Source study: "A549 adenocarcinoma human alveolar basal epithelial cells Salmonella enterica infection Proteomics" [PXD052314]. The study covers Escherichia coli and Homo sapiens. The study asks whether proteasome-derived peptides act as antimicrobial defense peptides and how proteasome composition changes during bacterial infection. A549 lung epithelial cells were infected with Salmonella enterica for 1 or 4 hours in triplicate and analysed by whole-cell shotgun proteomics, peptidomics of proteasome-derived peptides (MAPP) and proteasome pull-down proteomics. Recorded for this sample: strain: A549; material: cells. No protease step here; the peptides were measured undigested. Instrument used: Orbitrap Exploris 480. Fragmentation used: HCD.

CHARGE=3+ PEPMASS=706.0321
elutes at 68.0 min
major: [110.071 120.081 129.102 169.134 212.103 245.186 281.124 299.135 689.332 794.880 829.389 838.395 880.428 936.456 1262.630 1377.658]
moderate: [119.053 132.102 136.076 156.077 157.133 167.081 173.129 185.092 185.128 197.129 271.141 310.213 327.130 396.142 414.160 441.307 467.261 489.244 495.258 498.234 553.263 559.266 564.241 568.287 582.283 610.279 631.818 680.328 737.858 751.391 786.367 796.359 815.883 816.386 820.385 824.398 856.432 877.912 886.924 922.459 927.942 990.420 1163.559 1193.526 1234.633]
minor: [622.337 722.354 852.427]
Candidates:
- ALGSHREEPWVDPNSPVLL, very strong, 99%
Molecular formula: C95H146N26O29; Monoisotopic mass: 2115.0749 Da; Precursor mass error: -0.2 ppm; Intensity explained: 78%; Bonds covered: 14 of 18; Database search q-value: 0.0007; Neutral mass: 2115.074 Da
Assignments:
132.102: y1 +L
245.186: y2 +L
441.307: y4 +PV
185.128: b2 +AL
622.337: b6
751.391: b7 +E
880.428: b8 +E
489.244: b9++ +P
1163.559: b10 +W
582.283: b10++
1262.630: b11 +V
631.818: b11++
1377.658: b12 +D
689.332: b12++
737.858: b13++ +P
794.880: b14++ +N
838.395: b15++ +S
886.924: b16++ +P
936.456: b17++ +V
680.328: b12-H2O++
786.367: b14-NH3++
829.389: b15-H2O++
877.912: b16-H2O++
927.942: b17-NH3++
157.133: a2
852.427: a8
1234.633: a11
167.081: SP-H2O internal
169.134: PV-CO internal
185.092: SP internal
197.129: PV internal
212.103: PN internal
281.124: PNS-H2O internal
299.135: PNS internal
310.213: PVL internal
327.130: DPN internal
414.160: DPNS internal
495.258: PNSPV internal
498.234: PWVD internal
110.071: imm. H